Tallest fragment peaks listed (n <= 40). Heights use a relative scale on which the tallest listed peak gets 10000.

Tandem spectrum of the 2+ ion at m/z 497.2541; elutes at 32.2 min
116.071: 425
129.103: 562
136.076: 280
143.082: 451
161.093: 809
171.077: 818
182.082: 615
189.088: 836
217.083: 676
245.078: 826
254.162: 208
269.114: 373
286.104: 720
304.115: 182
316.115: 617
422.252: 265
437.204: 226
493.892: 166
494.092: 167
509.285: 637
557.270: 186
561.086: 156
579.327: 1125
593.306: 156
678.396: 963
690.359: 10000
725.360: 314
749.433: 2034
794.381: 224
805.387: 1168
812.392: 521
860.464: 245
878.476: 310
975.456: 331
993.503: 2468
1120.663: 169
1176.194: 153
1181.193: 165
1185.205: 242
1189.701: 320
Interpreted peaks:
  129.103 y1-H2O
  217.083 a2
  245.078 b2
  316.115 b3
  579.327 y4
  678.396 y5
  749.433 y6
  860.464 y7-H2O
  878.476 y7
  993.503 prec
Top hit: DEAVFREK
Conf.: almost certain, 99%
Next best: none in contention
Mods: none | Elemental formula: C43H68N12O15 | Theoretical neutral mass: 992.4927 Da | Precursor mass error: +0.9 ppm | Bond coverage: 4 of 7 | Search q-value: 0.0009 | Protein match: Antiviral innate immune response receptor RIG-I (RIGI, O95786) | Taxon: Homo sapiens | Residues the ladder does not order: F5-K8
Probably co-isolated: STDPRPASY/2 at m/z 497.24, with y1 182.082, b2 189.088, y2 269.114, b3 304.115, y4 437.204, b5 557.270, y5 593.306, y6 690.359, b7 725.360, y7 805.387, b8 812.392

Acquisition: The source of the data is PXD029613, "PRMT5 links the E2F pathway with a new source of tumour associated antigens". The sample was obtained from Homo sapiens. The sample: strain: HCT116; material: colon cancer cells. Which protease was used? None; the peptides were measured undigested. MS used: Orbitrap Fusion Lumos.